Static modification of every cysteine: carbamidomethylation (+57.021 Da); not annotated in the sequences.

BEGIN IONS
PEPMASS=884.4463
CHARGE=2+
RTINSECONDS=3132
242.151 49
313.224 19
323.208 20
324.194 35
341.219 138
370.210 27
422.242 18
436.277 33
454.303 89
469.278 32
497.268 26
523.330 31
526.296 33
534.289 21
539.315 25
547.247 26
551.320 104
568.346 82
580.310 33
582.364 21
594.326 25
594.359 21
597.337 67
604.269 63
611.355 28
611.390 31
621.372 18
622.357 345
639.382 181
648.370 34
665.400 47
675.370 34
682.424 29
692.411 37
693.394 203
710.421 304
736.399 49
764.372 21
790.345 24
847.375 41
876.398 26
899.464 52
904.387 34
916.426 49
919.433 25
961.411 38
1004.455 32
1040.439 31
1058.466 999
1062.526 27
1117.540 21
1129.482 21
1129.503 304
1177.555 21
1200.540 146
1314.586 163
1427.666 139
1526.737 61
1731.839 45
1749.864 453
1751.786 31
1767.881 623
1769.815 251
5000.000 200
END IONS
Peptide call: QLVLNAAPGGGWGNEER
Conf.: 99%
Modifications: none | Chemical formula: C76H118N24O25 | Monoisotopic mass: 1766.8700 Da | Precursor mass error: +4.6 ppm | Bond coverage: 12 of 16 | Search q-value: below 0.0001 | Measured neutral mass: 1766.878 Da | Order taken from the database: Q1-L2, N14-R17
Identified fragments: 242.151 (b2), 313.224 (a3), 323.208 (b3-H2O), 324.194 (b3-NH3), 341.219 (b3), 370.210 (int LNAA), 454.303 (b4), 547.247 (y4), 551.320 (b5-NH3), 568.346 (b5), 604.269 (y5), 611.390 (a6), 621.372 (b6-H2O), 622.357 (b6-NH3), 639.382 (b6), 682.424 (a7), 692.411 (b7-H2O), 693.394 (b7-NH3), 710.421 (b7), 790.345 (y6), 847.375 (y7), 904.387 (y8), 961.411 (y9), 1058.466 (y10), 1129.503 (y11), 1200.540 (y12), 1314.586 (y13), 1427.666 (y14), 1526.737 (y15), 1767.881 (precursor)

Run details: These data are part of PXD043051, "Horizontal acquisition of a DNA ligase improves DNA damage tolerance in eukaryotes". The biological source of the sample is Adineta vaga. The sample: material: whole animal soluble protein extract. Protein digestion was performed with trypsin. Instrument of acquisition: timsTOF Pro.